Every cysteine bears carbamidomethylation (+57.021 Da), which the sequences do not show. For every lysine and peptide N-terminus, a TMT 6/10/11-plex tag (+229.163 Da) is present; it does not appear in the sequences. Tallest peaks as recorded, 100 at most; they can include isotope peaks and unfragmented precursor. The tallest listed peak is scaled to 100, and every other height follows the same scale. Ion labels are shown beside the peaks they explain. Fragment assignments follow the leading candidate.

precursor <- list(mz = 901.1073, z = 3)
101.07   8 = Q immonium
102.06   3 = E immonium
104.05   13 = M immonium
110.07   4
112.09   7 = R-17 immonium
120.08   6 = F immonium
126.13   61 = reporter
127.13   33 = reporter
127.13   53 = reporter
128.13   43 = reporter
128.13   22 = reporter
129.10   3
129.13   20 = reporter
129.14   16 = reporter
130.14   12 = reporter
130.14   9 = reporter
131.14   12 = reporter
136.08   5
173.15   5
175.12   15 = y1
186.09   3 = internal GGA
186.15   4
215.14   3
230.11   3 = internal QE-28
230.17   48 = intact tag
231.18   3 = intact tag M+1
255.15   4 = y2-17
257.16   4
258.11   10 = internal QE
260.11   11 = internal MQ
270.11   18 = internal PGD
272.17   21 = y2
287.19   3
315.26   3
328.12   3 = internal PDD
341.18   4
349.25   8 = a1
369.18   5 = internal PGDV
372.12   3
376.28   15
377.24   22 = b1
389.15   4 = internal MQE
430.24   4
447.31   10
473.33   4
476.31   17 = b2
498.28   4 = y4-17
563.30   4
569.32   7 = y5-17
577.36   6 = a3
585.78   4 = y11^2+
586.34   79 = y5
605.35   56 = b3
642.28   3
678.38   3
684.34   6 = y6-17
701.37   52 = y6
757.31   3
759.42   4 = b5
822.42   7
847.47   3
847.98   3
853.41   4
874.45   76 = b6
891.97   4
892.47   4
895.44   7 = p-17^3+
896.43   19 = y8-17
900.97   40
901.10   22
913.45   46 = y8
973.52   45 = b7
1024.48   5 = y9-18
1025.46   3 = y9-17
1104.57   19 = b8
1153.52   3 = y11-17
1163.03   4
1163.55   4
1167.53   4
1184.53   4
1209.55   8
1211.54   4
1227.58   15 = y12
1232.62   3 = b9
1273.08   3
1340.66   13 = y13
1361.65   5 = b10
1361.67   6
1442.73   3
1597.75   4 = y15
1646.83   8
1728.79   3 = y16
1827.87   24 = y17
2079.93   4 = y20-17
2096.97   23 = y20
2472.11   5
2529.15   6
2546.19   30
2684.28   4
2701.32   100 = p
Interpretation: FVEPGDVMQELGGAEPDDASRPR
Assignment confidence: 99%
Close rivals: none in contention
Formula: C112[13C]4H182N31[15N]O40S
Calculated mass: 2700.3016 Da
Error: -0.6 ppm
Matched intensity: 81%
Cleavages seen: 16 of 22
Protein's organism: Cupriavidus necator
Measured neutral mass: 2700.300 Da
Order not shown by the fragments: P4-G5, G13-E15, P16-D17, A19-R21

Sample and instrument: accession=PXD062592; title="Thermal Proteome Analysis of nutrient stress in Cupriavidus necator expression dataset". The sample was taken from Cupriavidus necator H16. Cleavage enzyme: trypsin. For these measurements the instrument was Q Exactive. The peak lists were processed by MaxQuant, which moves fragments of known charge to their 1+ m/z.